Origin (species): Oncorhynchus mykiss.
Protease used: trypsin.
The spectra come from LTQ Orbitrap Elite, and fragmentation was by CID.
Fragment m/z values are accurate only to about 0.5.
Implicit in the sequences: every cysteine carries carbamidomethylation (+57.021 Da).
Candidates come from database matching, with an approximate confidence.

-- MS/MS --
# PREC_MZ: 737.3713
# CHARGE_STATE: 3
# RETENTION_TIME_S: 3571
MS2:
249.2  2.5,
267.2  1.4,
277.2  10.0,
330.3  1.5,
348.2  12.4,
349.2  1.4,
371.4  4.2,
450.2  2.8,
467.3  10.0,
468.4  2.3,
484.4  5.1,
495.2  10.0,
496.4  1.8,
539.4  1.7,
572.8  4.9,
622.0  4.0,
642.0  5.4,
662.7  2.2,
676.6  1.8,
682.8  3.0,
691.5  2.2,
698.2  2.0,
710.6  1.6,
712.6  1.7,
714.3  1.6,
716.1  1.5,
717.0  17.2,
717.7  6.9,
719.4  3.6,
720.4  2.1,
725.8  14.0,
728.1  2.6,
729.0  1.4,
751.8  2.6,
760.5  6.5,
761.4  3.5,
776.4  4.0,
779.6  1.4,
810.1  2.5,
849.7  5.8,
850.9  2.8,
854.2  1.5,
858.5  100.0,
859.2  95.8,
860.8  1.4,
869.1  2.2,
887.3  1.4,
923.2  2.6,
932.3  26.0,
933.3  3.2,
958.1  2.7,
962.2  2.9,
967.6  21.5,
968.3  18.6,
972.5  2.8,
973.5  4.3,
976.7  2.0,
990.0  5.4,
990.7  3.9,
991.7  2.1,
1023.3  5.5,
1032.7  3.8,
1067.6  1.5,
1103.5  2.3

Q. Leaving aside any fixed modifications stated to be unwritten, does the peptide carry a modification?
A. Negative.

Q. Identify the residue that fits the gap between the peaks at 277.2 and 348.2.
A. The gap is 71.0, which matches alanine (A), residue mass 71.0.

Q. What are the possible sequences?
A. FEAFPVSPPEHIAAAHIETF - 99%

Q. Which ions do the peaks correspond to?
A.
y13^2: 717.0
y15^2: 810.1
y16^2: 858.5
y17^2: 932.3
y18^2: 967.6
b2: 277.2
b3: 348.2
b4: 495.2
b6: 691.5
a4: 467.3
b4 13C: 496.4

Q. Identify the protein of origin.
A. Vitellogenin (vtg1, Q92093), residues 894 to 913 (other genes whose proteins hold it: 42).